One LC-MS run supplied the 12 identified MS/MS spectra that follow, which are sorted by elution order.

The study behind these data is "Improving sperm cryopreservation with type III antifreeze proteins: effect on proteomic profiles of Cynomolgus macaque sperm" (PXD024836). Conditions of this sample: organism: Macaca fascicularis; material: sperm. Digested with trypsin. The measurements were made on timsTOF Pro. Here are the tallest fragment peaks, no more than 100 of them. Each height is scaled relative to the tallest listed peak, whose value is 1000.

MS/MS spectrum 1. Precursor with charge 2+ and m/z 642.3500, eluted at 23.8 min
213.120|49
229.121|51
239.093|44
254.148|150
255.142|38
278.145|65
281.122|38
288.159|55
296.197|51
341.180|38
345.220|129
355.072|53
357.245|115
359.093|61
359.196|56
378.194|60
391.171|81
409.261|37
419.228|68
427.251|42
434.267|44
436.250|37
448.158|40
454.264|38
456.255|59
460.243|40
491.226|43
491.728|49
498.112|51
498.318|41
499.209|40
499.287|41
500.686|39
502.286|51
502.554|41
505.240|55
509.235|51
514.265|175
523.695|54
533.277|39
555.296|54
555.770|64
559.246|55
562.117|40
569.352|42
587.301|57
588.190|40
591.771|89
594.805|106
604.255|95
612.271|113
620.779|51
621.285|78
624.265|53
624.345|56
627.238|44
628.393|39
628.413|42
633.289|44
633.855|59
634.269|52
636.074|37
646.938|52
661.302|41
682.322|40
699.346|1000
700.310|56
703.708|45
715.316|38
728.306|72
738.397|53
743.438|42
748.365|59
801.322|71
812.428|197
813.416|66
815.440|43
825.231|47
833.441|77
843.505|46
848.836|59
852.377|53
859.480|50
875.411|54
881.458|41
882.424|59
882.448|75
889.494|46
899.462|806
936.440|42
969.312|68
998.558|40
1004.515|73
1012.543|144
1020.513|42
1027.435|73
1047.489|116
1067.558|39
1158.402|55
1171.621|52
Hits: {"LSAISLGQGQGPR": "90%"}
Peak annotations: y7 = 699.346; y9 = 899.462; y8 = 812.428; y5 = 514.265; b3-H2O = 254.148; b11 = 1012.543; y9-NH3 = 882.424; y9-H2O = 881.458; y7-NH3 = 682.322; b5-H2O = 454.264; y2-NH3 = 255.142

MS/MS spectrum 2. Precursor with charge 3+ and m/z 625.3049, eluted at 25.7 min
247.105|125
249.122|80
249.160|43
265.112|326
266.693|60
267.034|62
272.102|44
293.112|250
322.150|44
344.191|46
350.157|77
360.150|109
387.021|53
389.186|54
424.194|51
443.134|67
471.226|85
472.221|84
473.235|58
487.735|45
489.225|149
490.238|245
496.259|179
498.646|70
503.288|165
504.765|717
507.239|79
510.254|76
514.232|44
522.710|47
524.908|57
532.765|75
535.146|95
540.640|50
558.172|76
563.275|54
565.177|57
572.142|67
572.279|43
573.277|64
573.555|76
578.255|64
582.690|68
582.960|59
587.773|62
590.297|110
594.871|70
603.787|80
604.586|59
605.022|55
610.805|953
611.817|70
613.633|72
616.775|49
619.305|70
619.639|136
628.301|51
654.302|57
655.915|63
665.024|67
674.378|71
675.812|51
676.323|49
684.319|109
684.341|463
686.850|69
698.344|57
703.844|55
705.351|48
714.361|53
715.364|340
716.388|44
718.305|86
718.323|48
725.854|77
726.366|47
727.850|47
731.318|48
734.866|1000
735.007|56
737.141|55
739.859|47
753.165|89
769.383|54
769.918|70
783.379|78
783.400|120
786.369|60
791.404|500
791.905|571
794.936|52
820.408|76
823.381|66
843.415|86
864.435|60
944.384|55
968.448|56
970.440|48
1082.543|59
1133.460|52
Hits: {"EYITFPDHRPDQISR": "99%"}
Peak annotations: y12++ = 734.866; y10++ = 610.805; y8++ = 504.765; y13++ isotope = 791.905; y13++ = 791.404; y11++ = 684.341; y6 = 715.364; a2 = 265.112; b2 = 293.112; y8-NH3++ = 496.259; y4 = 503.288; b4-H2O = 489.225; p-NH3+++ = 619.639; internal FPD = 360.150; internal TF = 249.122; b4 = 507.239; y12-H2O++ = 725.854; p-H2O+++ = 619.305; y14-NH3++ = 864.435; b5 = 654.302; y6-NH3 = 698.344; y11-NH3++ = 675.812; internal PDHRPD = 718.323

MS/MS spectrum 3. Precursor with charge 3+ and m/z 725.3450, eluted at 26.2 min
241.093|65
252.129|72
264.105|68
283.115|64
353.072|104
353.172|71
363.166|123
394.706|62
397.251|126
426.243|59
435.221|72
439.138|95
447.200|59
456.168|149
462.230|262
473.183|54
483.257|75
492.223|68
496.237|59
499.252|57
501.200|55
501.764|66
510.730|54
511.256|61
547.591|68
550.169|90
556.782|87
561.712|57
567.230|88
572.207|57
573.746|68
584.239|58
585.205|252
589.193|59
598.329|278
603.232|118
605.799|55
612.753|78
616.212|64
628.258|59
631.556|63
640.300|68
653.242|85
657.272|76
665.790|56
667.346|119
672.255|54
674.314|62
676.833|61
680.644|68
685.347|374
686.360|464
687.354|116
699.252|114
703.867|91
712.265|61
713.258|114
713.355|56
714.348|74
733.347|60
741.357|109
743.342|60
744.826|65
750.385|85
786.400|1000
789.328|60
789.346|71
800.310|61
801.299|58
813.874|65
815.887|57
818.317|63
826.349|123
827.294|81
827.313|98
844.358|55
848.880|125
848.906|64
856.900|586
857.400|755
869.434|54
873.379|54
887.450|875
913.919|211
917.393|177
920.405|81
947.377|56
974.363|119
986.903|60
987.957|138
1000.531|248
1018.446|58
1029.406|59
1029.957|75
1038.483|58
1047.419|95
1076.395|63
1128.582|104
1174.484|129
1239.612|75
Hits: {"VTFNPDNEEQLTTSGSGHIK": "99%"}
Peak annotations: y8 = 786.400; y9 = 887.450; y16++ isotope = 857.400; y16++ = 856.900; y7 = 685.347; y6 = 598.329; b4 = 462.230; internal PDNEE = 585.205; y10 = 1000.531; y17++ = 913.919; b8 = 917.393; internal PDNE = 456.168; b10 = 1174.484; y3 = 397.251; internal TFN = 363.166; y7-H2O = 667.346; y11 = 1128.582; y12-H2O = 1239.612; y9-H2O++ = 435.221; b6 = 674.314; b9-NH3 = 1029.406; y9-H2O = 869.434

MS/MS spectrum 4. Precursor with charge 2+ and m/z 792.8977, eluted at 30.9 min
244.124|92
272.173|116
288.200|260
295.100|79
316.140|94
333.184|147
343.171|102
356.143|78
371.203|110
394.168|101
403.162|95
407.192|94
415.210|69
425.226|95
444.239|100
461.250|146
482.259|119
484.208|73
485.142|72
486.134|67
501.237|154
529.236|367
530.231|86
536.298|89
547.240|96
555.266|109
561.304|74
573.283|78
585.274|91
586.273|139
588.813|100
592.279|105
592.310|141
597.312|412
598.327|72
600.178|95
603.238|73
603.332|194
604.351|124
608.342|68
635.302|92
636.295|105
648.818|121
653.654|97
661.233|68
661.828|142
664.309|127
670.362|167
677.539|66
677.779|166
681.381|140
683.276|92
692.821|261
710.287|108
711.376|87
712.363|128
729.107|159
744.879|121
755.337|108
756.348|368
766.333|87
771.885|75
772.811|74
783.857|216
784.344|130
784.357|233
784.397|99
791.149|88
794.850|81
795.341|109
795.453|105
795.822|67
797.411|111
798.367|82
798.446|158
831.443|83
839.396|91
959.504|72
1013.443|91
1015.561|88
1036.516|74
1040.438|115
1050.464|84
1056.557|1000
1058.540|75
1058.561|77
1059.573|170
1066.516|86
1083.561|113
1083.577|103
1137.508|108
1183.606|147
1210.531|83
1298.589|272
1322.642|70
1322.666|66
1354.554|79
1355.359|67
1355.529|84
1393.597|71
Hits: {"YVEHPQIDSLDLR": "99%"}
Peak annotations: y9 = 1056.557; y10++ = 597.312; b4 = 529.236; y2 = 288.200; y5 = 603.332; a4 = 501.237; y11++ = 661.828; y12++ = 711.376; y7 = 831.443; y8 = 959.504; y11 = 1322.666

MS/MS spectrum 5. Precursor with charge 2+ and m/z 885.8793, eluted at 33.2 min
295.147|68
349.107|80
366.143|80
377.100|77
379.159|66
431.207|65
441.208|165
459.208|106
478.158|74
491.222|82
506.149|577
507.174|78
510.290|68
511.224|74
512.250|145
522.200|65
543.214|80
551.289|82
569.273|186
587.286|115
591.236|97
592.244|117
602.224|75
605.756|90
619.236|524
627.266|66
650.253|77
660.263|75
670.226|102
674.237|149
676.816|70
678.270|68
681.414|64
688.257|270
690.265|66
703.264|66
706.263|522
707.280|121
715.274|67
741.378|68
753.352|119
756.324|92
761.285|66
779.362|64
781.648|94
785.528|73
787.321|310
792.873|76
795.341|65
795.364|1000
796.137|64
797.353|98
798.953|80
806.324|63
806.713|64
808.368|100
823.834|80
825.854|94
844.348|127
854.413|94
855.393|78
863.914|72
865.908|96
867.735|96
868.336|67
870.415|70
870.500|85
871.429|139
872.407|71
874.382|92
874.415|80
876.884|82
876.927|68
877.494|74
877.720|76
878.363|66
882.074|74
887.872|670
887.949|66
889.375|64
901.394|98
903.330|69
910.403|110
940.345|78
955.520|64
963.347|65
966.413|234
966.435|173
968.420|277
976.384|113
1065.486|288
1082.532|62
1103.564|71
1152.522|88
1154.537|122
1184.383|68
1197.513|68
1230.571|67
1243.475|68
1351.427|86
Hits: {"C[Carbamidomethyl]SEELSVGNPEGAFM[Oxidation]K": "90%"}
Peak annotations: y7 = 795.364; b4 = 506.149; b5 = 619.236; b6 = 706.263; b7-H2O = 787.321; y10 = 1065.486; b6-H2O = 688.257; y5 = 569.273; y9 = 966.435; y3 = 441.208; y4 = 512.250; b8-H2O = 844.348; y14-H2O++ = 753.352; b9 = 976.384; internal SEEL = 459.208; y15-NH3++ = 797.353; a5 = 591.236; y11 = 1152.522; p-H2O++ = 876.884; internal AFM[Oxidation] = 366.143; a4 = 478.158; a6 = 678.270

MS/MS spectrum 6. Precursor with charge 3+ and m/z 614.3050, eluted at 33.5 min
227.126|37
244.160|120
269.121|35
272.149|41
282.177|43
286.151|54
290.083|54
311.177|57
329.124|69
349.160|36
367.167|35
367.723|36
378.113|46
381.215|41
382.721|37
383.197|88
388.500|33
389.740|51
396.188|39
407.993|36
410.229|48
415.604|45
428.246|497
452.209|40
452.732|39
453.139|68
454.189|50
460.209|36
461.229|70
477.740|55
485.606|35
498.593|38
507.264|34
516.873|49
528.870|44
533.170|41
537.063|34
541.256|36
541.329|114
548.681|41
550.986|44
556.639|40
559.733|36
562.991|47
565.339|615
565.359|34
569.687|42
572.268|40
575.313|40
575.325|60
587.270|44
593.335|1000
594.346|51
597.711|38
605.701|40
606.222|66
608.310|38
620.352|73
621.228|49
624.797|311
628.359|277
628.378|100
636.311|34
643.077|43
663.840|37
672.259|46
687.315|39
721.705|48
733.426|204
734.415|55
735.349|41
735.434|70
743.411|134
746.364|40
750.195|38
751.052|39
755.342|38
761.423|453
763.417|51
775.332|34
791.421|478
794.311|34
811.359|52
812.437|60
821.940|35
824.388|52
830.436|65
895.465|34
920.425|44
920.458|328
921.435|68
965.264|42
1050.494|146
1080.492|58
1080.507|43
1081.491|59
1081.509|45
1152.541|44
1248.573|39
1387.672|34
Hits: {"ERPPLPAC[Carbamidomethyl]EYSLPSPK": "99%"}
Peak annotations: b5 = 593.335; a5 = 565.339; y4 = 428.246; y7 = 791.421; b7 = 761.423; y8 = 920.458; y11++ = 624.797; y6 = 628.359; a7 = 733.426; b9 = 1050.494; b7-H2O = 743.411; y2 = 244.160; y5 = 541.329; b3 = 383.197; b8++ = 461.229; internal PAC[Carbamidomethyl] = 329.124; internal C[Carbamidomethyl]EY = 453.139; b5-H2O = 575.325; y9 isotope = 1081.491; y9 = 1080.492; b2 = 286.151; internal PAC[Carbamidomethyl]EY = 621.228; internal LPA = 282.177; b7++ = 381.215; y11 = 1248.573; b2-NH3 = 269.121; internal PPLPAC[Carbamidomethyl] = 636.311

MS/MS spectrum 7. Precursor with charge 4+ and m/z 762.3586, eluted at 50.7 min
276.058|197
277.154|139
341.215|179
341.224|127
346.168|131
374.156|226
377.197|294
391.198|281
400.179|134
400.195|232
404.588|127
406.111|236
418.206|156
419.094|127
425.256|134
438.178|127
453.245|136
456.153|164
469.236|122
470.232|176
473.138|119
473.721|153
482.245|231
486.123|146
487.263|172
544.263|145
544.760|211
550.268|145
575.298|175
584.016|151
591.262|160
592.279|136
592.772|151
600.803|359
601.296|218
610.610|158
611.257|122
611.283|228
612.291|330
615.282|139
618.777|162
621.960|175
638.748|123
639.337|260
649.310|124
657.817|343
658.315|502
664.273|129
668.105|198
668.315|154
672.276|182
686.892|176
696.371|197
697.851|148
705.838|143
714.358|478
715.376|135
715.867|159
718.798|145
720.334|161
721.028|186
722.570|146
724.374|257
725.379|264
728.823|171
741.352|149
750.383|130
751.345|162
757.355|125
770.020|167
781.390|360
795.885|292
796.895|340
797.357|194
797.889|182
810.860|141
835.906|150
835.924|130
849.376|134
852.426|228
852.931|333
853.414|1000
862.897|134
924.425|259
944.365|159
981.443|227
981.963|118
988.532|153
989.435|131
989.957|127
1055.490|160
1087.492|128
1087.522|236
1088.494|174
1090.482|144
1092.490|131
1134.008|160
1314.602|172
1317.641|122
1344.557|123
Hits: {"VHYPNIGASEDC[Carbamidomethyl]LYLNIYAPAHADAGSK": "99%"}
Peak annotations: y9 = 853.414; y13++ isotope = 658.315; y14++ = 714.358; b7 = 781.390; y12++ = 600.803; y13++ = 657.817; y15++ = 795.885; b7++ = 391.198; y10 = 924.425; b6 = 724.374; y11 = 1087.522; b3 = 400.195; b5 = 611.283; b8 = 852.426; y18-NH3++ = 981.443; a6 = 696.371; b12++ = 672.276; internal LNI = 341.215; b9++ = 470.232; y17+++ = 621.960; b19-H2O++ = 1088.494; y13 = 1314.602; b13++ = 728.823; b8-NH3++ = 418.206; y11++ = 544.263; y14-NH3++ = 705.838; b11++ = 592.279; y18++ = 989.957; y13-NH3++ = 649.310

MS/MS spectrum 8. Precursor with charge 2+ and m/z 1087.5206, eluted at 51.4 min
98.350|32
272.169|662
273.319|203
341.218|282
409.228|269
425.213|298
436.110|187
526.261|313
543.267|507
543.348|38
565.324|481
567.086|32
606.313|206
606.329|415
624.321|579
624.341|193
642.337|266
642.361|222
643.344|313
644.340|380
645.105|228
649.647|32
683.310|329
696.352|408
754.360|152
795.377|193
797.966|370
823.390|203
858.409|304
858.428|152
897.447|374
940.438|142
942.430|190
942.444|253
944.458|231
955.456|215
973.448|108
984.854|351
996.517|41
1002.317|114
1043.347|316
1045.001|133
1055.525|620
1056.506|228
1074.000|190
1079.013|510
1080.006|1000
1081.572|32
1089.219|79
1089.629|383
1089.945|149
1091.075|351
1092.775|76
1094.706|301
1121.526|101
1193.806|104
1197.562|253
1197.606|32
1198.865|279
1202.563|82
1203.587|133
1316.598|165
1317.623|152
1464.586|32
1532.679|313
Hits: {"SPAISSVSENFIFDDGVHPR": "90%"}
Peak annotations: y2 = 272.169; y9 = 1055.525; p-NH3++ = 1079.013; b6 = 543.267; y5 = 565.324; y3 = 409.228; b7 = 642.337; y8 = 942.444; b7-H2O = 624.341; y7 = 795.377; b9 = 858.428

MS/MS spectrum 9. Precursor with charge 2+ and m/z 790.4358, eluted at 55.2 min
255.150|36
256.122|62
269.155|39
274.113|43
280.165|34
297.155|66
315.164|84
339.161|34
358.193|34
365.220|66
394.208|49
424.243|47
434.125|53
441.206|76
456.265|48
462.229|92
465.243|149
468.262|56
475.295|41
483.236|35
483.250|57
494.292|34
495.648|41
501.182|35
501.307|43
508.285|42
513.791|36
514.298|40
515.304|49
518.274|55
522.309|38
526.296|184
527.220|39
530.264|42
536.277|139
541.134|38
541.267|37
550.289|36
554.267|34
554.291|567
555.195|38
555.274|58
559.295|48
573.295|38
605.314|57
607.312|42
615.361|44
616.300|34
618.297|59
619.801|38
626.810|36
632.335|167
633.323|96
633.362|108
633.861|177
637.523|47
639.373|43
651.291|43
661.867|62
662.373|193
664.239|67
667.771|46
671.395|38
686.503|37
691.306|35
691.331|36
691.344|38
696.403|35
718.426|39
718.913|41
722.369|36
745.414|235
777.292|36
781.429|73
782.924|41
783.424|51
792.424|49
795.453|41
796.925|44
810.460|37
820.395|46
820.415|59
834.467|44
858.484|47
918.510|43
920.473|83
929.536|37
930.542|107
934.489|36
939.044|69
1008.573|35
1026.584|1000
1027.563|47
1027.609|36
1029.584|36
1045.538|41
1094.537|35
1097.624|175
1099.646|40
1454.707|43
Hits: {"SGLGPAAPALLGLSAER": "99%"}
Peak annotations: y10 = 1026.584; b7 = 554.291; y7 = 745.414; a7 = 526.296; y11 = 1097.624; y6 = 632.335; b6-H2O = 465.243; b7-H2O = 536.277; y13++ = 633.362; b11-H2O = 930.542; b8-H2O = 633.323; y4 = 462.229; b4 = 315.164; p-H2O++ = 781.429; b4-H2O = 297.155; y14++ = 661.867; b6 = 483.250; b5-H2O = 394.208; y9-H2O++ = 456.265; y8 = 858.484; y10++ isotope = 514.298; y15++ = 718.426; y9 = 929.536; b9 = 722.369; y10++ = 513.791; y10-H2O = 1008.573

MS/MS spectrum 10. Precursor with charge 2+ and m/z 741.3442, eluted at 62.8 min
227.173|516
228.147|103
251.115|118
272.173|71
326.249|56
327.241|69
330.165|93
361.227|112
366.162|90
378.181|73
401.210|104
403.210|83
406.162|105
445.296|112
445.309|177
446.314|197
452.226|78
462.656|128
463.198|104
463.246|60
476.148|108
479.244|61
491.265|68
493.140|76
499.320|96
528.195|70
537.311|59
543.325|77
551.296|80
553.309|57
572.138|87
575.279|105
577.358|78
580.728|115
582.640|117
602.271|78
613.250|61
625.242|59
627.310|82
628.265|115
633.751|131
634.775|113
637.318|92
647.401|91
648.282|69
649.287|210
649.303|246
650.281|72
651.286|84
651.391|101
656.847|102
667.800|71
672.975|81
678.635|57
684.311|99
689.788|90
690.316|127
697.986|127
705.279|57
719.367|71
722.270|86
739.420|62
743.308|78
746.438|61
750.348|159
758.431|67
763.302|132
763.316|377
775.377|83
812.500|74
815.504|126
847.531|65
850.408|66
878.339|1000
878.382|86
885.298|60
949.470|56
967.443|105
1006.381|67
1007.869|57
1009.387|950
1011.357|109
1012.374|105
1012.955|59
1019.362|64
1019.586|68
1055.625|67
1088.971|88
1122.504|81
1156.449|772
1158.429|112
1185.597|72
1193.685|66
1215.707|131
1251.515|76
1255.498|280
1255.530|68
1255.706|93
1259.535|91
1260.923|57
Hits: {"LLVFMDDMNMPR": "99%"}
Peak annotations: y7 = 878.339; y8 = 1009.387; y9 = 1156.449; b2 = 227.173; y6 = 763.316; y10++ = 628.265; y3 = 403.210; internal MDDM = 493.140; internal VFM = 378.181; y2 = 272.173; b6 = 719.367; y5 = 648.282; internal LVFM = 491.265; y10 = 1255.530; b3 = 326.249

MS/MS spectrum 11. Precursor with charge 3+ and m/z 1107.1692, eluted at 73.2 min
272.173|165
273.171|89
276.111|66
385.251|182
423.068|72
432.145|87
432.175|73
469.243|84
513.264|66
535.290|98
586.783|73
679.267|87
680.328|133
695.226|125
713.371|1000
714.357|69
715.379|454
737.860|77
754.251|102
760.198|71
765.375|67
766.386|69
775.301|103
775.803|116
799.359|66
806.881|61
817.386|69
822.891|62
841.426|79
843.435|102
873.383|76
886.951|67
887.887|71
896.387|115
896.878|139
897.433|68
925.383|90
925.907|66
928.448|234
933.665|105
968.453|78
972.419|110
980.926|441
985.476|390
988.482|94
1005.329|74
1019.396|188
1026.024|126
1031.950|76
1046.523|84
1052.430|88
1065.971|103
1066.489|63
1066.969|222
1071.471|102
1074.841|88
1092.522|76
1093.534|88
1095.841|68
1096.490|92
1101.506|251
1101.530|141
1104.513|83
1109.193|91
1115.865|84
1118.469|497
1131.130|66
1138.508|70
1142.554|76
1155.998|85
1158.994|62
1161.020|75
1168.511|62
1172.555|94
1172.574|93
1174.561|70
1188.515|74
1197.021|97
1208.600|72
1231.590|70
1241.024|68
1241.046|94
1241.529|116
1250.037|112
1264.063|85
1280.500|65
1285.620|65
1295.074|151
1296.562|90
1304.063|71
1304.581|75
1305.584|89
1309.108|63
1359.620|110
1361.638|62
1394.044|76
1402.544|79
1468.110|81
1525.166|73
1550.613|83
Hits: {"STC[Carbamidomethyl]SGDSGGPLVC[Carbamidomethyl]DGVLQGITSWGSQPC[Carbamidomethyl]ALPR": "90%"}
Peak annotations: y6 = 713.371; b12 = 1118.469; y9 = 985.476; p-NH3+++ = 1101.506; y8 = 928.448; b11 = 1019.396; y3 = 385.251; y2 = 272.173; y20++ = 1101.530; y12++ = 680.328; b7 = 695.226; y12 = 1359.620; y7 = 841.426; y9-NH3 = 968.453; y21-NH3++ = 1142.554; y20-H2O++ = 1092.522; y14++ = 765.375

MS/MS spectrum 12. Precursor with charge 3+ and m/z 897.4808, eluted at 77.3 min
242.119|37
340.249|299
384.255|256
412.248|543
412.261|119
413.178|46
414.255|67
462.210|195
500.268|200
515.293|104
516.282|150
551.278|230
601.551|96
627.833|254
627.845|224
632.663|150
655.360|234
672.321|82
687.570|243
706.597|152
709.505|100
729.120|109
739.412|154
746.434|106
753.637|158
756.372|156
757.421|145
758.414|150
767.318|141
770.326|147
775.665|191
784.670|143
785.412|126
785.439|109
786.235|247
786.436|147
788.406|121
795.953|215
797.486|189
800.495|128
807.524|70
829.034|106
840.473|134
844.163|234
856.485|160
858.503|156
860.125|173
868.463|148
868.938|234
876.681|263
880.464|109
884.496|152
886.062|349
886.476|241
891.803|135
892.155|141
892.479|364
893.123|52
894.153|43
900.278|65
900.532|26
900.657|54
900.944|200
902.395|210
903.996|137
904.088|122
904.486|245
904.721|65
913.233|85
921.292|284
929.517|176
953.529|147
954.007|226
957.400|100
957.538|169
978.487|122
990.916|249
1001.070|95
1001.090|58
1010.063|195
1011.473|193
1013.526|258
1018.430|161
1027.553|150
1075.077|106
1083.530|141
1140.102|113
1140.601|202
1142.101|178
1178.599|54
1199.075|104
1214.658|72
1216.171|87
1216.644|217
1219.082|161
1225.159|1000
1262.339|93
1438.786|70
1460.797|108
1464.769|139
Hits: {"LQGIMELVESIPKPEPVTEVSAPVK": "90%"}
Peak annotations: y23++ = 1225.159; b9 = 1013.526; a4 = 384.255; y23-NH3++ = 1216.644; y15++ = 795.953; y21++ isotope = 1140.601; y19++ = 1010.063; y9 = 929.517; a8 = 856.485; y14++ = 739.412; b8 = 884.496; y18++ = 953.529; a7 = 757.421; b10-NH3 = 1083.530; y17++ = 903.996; p-NH3+++ = 891.803; b7 = 785.412; b4 = 412.261; y21++ = 1140.102; y14-NH3 = 1460.797; y19-H2O++ = 1001.070; y23-H2O++ = 1216.171; b6 = 672.321; b13 = 1438.786